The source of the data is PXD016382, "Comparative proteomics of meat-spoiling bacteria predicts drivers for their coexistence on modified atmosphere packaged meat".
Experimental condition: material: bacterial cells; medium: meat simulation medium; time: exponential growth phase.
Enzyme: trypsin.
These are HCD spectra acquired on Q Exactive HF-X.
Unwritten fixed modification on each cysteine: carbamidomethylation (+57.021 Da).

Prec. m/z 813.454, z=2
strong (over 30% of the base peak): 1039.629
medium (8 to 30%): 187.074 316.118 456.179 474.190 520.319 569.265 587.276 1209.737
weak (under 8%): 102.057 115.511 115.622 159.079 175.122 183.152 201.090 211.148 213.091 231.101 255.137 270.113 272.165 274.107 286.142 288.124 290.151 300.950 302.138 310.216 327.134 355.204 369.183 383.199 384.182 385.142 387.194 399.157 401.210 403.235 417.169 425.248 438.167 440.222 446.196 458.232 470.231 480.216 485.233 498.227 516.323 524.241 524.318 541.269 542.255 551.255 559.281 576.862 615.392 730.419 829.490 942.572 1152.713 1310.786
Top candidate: DAETGLPLVDVILDR, firm, 99%
PTMs: none; Elemental formula: C71H120N18O25; Share of listed intensity explained: 83%; Bonds covered: 13 of 14; Protein's organism: Brochothrix thermosphacta; Observed mass: 1624.893 Da; Order not fixed by the main ion series: D1-A2
Peak assignments:
* 175.122 = y1
* 290.151 = y2
* 403.235 = y3
* 516.323 = y4
* 615.392 = y5
* 730.419 = y6
* 829.490 = y7
* 942.572 = y8
* 1039.629 = y9
* 520.319 = y9^2+
* 1152.713 = y10
* 576.862 = y10^2+
* 1209.737 = y11
* 1310.786 = y12
* 187.074 = b2
* 316.118 = b3
* 417.169 = b4
* 474.190 = b5
* 587.276 = b6
* 399.157 = b4-H2O
* 456.179 = b5-H2O
* 569.265 = b6-H2O
* 159.079 = a2
* 288.124 = a3
* 446.196 = a5
* 559.281 = a6
* 183.152 = internal LP-CO
* 201.090 = internal AE
* 211.148 = internal LP
* 213.091 = internal ET-H2O
* 231.101 = internal ET
* 272.165 = internal TGL
* 302.138 = internal AET
* 310.216 = internal PLV
* 401.210 = internal ETGL
* 425.248 = internal PLVD
* 524.318 = internal PLVDV
* 102.057 = imm. E